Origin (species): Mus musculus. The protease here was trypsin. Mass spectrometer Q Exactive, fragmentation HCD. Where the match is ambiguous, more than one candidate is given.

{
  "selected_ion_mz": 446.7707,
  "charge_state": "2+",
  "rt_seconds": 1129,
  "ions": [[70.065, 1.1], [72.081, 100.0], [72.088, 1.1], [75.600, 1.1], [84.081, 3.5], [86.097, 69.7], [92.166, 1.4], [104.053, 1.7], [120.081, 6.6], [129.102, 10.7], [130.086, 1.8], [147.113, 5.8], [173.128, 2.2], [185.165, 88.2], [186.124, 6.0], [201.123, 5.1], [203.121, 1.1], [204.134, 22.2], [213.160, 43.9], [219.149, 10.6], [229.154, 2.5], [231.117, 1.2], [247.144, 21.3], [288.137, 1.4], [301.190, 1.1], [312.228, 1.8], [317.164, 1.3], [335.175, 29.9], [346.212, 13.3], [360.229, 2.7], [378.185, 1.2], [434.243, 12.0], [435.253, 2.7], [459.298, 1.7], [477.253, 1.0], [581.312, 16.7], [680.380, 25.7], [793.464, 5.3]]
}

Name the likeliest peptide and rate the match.
VLVFVMGK
Confidence in the match: 99%

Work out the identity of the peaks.
72.081 immonium V
84.081 immonium K-NH3
86.097 immonium L/I
104.053 immonium M
120.081 immonium F
129.102 y1-H2O
130.086 y1-NH3
147.113 y1
185.165 a2
186.124 y2-H2O
203.121 internal VM-CO
204.134 y2
213.160 b2
219.149 internal VF-CO
231.117 internal VM
247.144 internal VF
288.137 internal VMG
312.228 b3
317.164 y3-H2O
335.175 y3
346.212 internal VFV
360.229 internal LVF
378.185 internal FVM
434.243 y4
459.298 b4
477.253 internal VFVM
581.312 y5
680.380 y6
793.464 y7

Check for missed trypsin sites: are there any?
It has none.